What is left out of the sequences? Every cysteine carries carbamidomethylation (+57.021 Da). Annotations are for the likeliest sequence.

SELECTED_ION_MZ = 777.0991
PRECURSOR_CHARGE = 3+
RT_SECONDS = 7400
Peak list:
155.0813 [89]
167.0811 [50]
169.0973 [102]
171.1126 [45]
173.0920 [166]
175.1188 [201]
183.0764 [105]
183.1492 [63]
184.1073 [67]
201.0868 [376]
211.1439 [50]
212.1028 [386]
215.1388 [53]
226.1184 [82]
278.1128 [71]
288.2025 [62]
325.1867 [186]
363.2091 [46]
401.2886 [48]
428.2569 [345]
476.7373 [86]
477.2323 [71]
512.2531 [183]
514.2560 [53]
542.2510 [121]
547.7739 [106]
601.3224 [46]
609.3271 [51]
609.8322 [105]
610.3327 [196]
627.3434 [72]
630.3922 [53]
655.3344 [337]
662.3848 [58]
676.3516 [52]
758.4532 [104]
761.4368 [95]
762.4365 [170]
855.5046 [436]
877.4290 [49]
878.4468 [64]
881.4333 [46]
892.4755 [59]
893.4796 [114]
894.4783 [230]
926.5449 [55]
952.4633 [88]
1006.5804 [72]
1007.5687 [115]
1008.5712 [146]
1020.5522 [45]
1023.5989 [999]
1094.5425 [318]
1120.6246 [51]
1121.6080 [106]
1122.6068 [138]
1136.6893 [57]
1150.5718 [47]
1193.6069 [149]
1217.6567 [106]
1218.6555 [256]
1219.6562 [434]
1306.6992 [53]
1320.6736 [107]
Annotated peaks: 1023.5989 is y11, 855.5046 is y9, 201.0868 is internal EA, 428.2569 is y9²⁺, 655.3344 is b5, 1094.5425 is b10, 175.1188 is y1, 512.2531 is b9²⁺, 173.0920 is internal EA-CO, 1193.6069 is b11, 542.2510 is b4, 547.7739 is b10²⁺, 183.0764 is internal EA-H2O, 758.4532 is y8, 169.0973 is internal PA, 155.0813 is internal PG, 952.4633 is b8, 476.7373 is b8²⁺, 226.1184 is internal APG, 627.3434 is a5, 1006.5804 is y11-NH3, 183.1492 is internal LP-CO, 1136.6893 is y12, 926.5449 is y10, 1306.6992 is b12, 514.2560 is a4, 630.3922 is y6, 1120.6246 is y22-H2O²⁺, 211.1439 is internal LP, 881.4333 is b7, 171.1126 is internal AV
Leading candidate: AFWHLPEAAAVLPAPGASALIAR (high)
Mods: none | Elemental formula: C110H169N29O27 | Calculated mass: 2328.2743 Da | Mass error: +0.5 ppm | Matched intensity: 57% | Bonds covered: 13 of 22 | Source protein: threonine-phosphate decarboxylase (cobC, Q3V7J2) | Taxon: Ruegeria pomeroyi | Residues whose order the peaks leave open: A1-H4, P6-E7, G16-A17, S18-A22

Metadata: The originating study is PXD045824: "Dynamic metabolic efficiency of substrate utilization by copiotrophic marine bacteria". Species in the dataset: Alteromonas macleodii and Ruegeria pomeroyi DSS-3. The sample: strain: DSS-3; material: cells; medium: glucose + acetate. The protein sample was treated with trypsin for digestion. Which instrument? Orbitrap Fusion.